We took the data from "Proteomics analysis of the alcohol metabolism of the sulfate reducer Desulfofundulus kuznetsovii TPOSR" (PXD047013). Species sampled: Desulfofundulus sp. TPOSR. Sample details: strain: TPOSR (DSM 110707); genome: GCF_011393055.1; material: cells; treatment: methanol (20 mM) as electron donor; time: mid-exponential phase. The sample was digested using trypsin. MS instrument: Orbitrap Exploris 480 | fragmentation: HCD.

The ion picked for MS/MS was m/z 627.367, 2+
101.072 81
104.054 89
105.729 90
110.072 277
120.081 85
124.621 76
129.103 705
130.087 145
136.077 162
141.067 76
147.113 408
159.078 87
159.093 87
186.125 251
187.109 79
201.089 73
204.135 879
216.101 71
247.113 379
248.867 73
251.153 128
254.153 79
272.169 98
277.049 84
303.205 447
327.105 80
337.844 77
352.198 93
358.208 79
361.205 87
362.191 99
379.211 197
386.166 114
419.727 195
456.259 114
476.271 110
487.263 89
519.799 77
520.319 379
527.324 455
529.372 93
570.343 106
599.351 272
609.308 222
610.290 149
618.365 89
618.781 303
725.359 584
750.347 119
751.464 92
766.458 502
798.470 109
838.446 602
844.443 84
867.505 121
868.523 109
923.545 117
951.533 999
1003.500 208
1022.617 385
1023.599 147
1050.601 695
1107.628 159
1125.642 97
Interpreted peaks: y(1) 147.113, y(2) 204.135, y(3) 303.205, y(5) 529.372, y(8) 798.470, y(10)++ 527.324, b(2) 201.089, b(4) 456.259, b(7) 725.359, b(8) 838.446, b(8)++ 419.727, b(9) 951.533, b(9)++ 476.271, b(10) 1050.601, b(11) 1107.628, y(1)-H2O 129.103, y(1)-NH3 130.087, y(2)-H2O 186.125, y(2)-NH3 187.109, precursor-H2O++ 618.365
Likeliest peptide: AEVRPGDILVGK
Reliability: near certain
Modifications: none
Elemental formula: C55H96N16O17
Bonds covered: 7 of 11
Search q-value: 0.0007
Neutral mass: 1252.719 Da
Cleavage: one end was not made by the enzyme
Stretches of unproven order: A1-E2, V3-R4, P5-D7